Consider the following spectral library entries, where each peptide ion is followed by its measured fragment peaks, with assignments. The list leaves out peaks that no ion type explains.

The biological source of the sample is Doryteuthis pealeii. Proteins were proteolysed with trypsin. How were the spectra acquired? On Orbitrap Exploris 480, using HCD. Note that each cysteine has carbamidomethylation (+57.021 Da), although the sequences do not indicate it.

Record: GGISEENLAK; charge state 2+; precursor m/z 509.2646
* 115.050:8 [b2+]
* 129.102:16 [y1-H2O+]
* 130.086:12 [y1-NH3+]
* 147.113:22 [y1+]
* 189.087:8 [internal SE-CO]
* 199.071:4 [internal SE-H2O]
* 200.139:19 [a3+]
* 201.123:10 [y2-NH3+]
* 217.082:15 [internal SE]
* 218.150:20 [y2+]
* 228.134:17 [b3+]
* 244.093:11 [internal EN]
* 315.166:6 [b4+]
* 331.234:12 [y3+]
* 339.167:5 [internal ENL-H2O]
* 346.125:7 [internal SEE]
* 355.125:7 [internal EEN-H2O]
* 357.177:5 [internal ENL]
* 373.136:7 [internal EEN]
* 445.277:15 [y4+]
* 460.167:18 [internal SEEN]
* 545.257:8 [a6+]
* 555.241:4 [b6-H2O+]
* 556.308:5 [y5-H2O+]
* 573.252:15 [b6+]
* 574.319:23 [y5+]
* 685.351:4 [y6-H2O+]
* 703.362:21 [y6+]
* 772.383:7 [y7-H2O+]
* 773.373:5 [y7-NH3+]
* 790.394:100 [y7+]
ID confidence: 99%

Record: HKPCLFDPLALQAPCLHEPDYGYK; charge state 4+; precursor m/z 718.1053
* 211.144:42 [internal PL]
* 230.096:18 [internal PC-CO]
* 242.150:34 [internal LQ]
* 258.091:61 [internal PC]
* 266.161:29 [b2+]
* 282.181:48 [internal PLA]
* 310.176:18 [y2+]
* 313.187:41 [internal ALQ]
* 326.171:14 [internal DPL]
* 367.198:29 [y3+]
* 371.175:36 [internal PCL]
* 397.209:13 [internal DPLA]
* 449.716:47 [b7++]
* 498.242:22 [b8++]
* 530.261:68 [y4+]
* 554.784:17 [b9++]
* 590.303:17 [b10++]
* 633.271:66 [internal PCLFD]
* 636.329:13 [b5+]
* 637.276:28 [internal PCLHE]
* 689.809:70 [y11++]
* 725.328:40 [y12++]
* 742.341:100 [y6+]
* 780.846:35 [y13-NH3++]
* 783.397:17 [b6+]
* 845.898:18 [y14++]
* 853.367:13 [y7-H2O+]
* 871.383:31 [y7+]
* 880.415:17 [b7-H2O+]
* 881.417:32 [y15++]
* 898.424:40 [b7+]
* 1008.443:48 [y8+]
* 1121.526:19 [y9+]
* 1378.610:100 [y11+]
* 1449.647:30 [y12+]
ID confidence: 90%

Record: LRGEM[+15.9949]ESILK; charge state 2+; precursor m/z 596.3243
* 129.102:51 [y1-H2O+]
* 130.086:47 [y1-NH3+]
* 147.113:82 [y1+]
* 242.186:8 [y2-H2O+]
* 253.166:9 [b2-NH3+]
* 260.197:49 [y2+]
* 270.193:5 [b2+]
* 302.150:4 [b5++]
* 366.671:7 [b6++]
* 401.182:15 [b7-H2O++]
* 410.187:13 [b7++]
* 428.262:5 [a4+]
* 456.257:6 [b4+]
* 460.313:7 [y4+]
* 564.325:100 [p-CH4SO++]
* 603.292:6 [b5+]
* 668.336:10 [b6-CH4SO+]
* 732.334:14 [b6+]
* 755.368:27 [b7-CH4SO+]
* 791.371:5 [a7+]
* 801.355:19 [b7-H2O+]
* 819.366:40 [b7+]
* 858.456:6 [y8-CH4SO+]
* 868.451:41 [b8-CH4SO+]
* 904.455:40 [a8+]
* 922.454:4 [y8+]
* 932.450:49 [b8+]
* 981.536:28 [b9-CH4SO+]
* 1017.540:15 [a9+]
* 1045.535:18 [b9+]
ID confidence: 99%

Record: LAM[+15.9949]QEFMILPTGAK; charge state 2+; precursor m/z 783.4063
* 157.134:9 [a2+]
* 183.149:6 [internal LP-CO]
* 185.129:16 [b2+]
* 211.144:5 [internal LP]
* 219.080:5 [internal AM[+15.9949]]
* 256.130:5 [internal PTG]
* 258.108:6 [internal QE]
* 268.166:5 [b3-CH4SO+]
* 275.172:13 [y3+]
* 276.102:18 [internal M[+15.9949]Q]
* 279.117:5 [internal FM]
* 327.167:9 [internal PTGA]
* 332.164:10 [b3+]
* 347.138:4 [internal AM[+15.9949]Q]
* 376.220:8 [y4+]
* 392.201:4 [internal FMI]
* 405.144:9 [internal M[+15.9949]QE]
* 405.177:5 [internal QEF]
* 408.159:4 [internal EFM]
* 443.193:4 [b4-NH3+]
* 455.261:9 [y5-H2O+]
* 473.272:100 [y5+]
* 586.356:33 [y6+]
* 699.440:18 [y7+]
* 830.481:20 [y8+]
* 977.550:33 [y9+]
* 1106.592:14 [y10+]
* 1217.627:9 [y11-NH3+]
* 1234.651:9 [y11+]
ID confidence: 99%

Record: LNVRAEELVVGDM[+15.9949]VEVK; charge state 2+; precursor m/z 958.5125
* 228.134:4 [b2+]
* 229.118:4 [internal VE]
* 246.181:27 [y2+]
* 272.124:6 [internal VGD]
* 320.091:11 [internal GDM[+15.9949]]
* 357.213:12 [y3-H2O+]
* 375.224:10 [y3+]
* 419.160:8 [internal VGDM[+15.9949]]
* 463.259:5 [b8++]
* 474.292:5 [y4+]
* 512.793:10 [b9++]
* 557.330:8 [y5-CH4SO+]
* 562.327:5 [b10++]
* 621.328:7 [y5+]
* 648.352:8 [b12++]
* 683.385:6 [b6+]
* 729.378:10 [y7-CH4SO+]
* 793.376:7 [y7+]
* 812.426:11 [b7+]
* 828.446:7 [y8-CH4SO+]
* 892.445:5 [y8+]
* 925.509:19 [b8+]
* 926.512:100 [p-CH4SO++]
* 996.583:9 [a9+]
* 1024.578:47 [b9+]
* 1095.652:11 [a10+]
* 1123.647:41 [b10+]
* 1180.669:8 [b11+]
* 1295.696:38 [b12+]
* 1378.733:9 [b13-CH4SO+]
* 1442.731:7 [b13+]
* 1477.801:6 [b14-CH4SO+]
* 1606.844:18 [b15-CH4SO+]
* 1670.843:11 [b15+]
* 1705.912:5 [b16-CH4SO+]
ID confidence: 99%

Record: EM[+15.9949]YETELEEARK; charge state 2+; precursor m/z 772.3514
* 213.087:33 [b2-CH4SO+]
* 259.075:72 [b2-H2O+]
* 265.118:8 [internal YE-CO]
* 277.085:44 [b2+]
* 293.113:25 [internal YE]
* 303.214:7 [y2+]
* 374.251:26 [y3+]
* 376.150:18 [b3-CH4SO+]
* 422.138:26 [b3-H2O+]
* 440.149:10 [b3+]
* 503.294:24 [y4+]
* 551.181:7 [b4-H2O+]
* 632.336:38 [y5+]
* 634.312:7 [y10++]
* 745.420:52 [y6+]
* 856.452:7 [y7-H2O+]
* 874.462:45 [y7+]
* 957.499:7 [y8-H2O+]
* 958.479:7 [y8-NH3+]
* 975.510:100 [y8+]
* 1086.542:16 [y9-H2O+]
* 1104.553:53 [y9+]
* 1249.606:7 [y10-H2O+]
* 1267.617:81 [y10+]
ID confidence: 99%